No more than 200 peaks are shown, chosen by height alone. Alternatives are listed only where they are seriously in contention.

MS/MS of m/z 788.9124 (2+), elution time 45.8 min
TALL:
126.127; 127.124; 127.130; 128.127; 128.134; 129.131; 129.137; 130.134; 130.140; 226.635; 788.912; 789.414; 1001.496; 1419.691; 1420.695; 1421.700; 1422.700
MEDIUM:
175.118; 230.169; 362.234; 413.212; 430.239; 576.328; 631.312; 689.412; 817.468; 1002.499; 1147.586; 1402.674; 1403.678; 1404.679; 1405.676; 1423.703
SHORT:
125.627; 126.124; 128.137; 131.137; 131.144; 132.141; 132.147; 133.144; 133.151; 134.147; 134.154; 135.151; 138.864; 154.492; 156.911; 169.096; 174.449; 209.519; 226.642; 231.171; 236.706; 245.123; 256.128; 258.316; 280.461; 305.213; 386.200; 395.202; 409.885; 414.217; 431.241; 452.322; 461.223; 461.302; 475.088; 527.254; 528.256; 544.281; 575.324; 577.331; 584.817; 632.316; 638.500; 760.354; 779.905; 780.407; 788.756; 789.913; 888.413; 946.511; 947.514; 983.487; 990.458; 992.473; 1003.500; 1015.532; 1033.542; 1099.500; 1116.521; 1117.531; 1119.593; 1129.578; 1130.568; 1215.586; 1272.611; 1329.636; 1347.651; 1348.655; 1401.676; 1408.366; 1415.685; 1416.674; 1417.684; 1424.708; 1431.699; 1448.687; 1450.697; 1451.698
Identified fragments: 126.124 -> reporter ion; 126.127 -> reporter ion; 127.124 -> reporter ion; 127.130 -> reporter ion; 128.127 -> reporter ion; 128.134 -> reporter ion; 128.137 -> reporter ion; 129.131 -> reporter ion; 129.137 -> reporter ion; 130.134 -> reporter ion; 130.140 -> reporter ion; 131.137 -> reporter ion; 131.144 -> reporter ion; 132.141 -> reporter ion; 132.147 -> reporter ion; 133.144 -> reporter ion; 133.151 -> reporter ion; 134.147 -> reporter ion; 134.154 -> reporter ion; 135.151 -> reporter ion; 175.118 -> y1; 245.123 -> y2-NH3; 256.128 -> PAS internal; 305.213 -> cleaved tag; 362.234 -> b1; 413.212 -> y4-NH3; 414.217 -> y4-NH3 iso1; 430.239 -> y4; 431.241 -> y4 iso1; 461.302 -> b2; 527.254 -> y5-NH3; 528.256 -> y5-NH3 iso1; 544.281 -> y5; 576.328 -> b3; 577.331 -> b3 iso1; 631.312 -> y6; 632.316 -> y6 iso1; 689.412 -> b4; 760.354 -> y7; 779.905 -> precursor-H2O(2+); 780.407 -> precursor-H2O(2+) iso1; 788.912 -> precursor(2+); 789.414 -> precursor(2+) iso1; 789.913 -> precursor(2+) iso2; 817.468 -> b5; 888.413 -> y8; 946.511 -> b6; 947.514 -> b6 iso1; 983.487 -> y9-H2O; 1001.496 -> y9; 1002.499 -> y9 iso1; 1003.500 -> y9 iso2; 1015.532 -> b7-H2O; 1033.542 -> b7; 1099.500 -> y10-NH3; 1116.521 -> y10; 1117.531 -> y10 iso1; 1119.593 -> a8; 1129.578 -> b8-H2O; 1130.568 -> b8-H2O iso1; 1147.586 -> b8; 1215.586 -> y11
First choice: (tmtpro)-GVDLQESNPASR, very high, 99%
Error: -4.7 ppm | Explained intensity: 66% | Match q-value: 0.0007 | Species: Mus musculus | Precursor neutral mass: 1575.810 Da | Residues the ladder does not order: P9-S11

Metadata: The sample was prepared from Mus musculus. Experimental condition: material: tibialis anterior muscle; fraction: 42. Enzyme: trypsin. Instrument used: Orbitrap Exploris 480. Fragmentation used: HCD.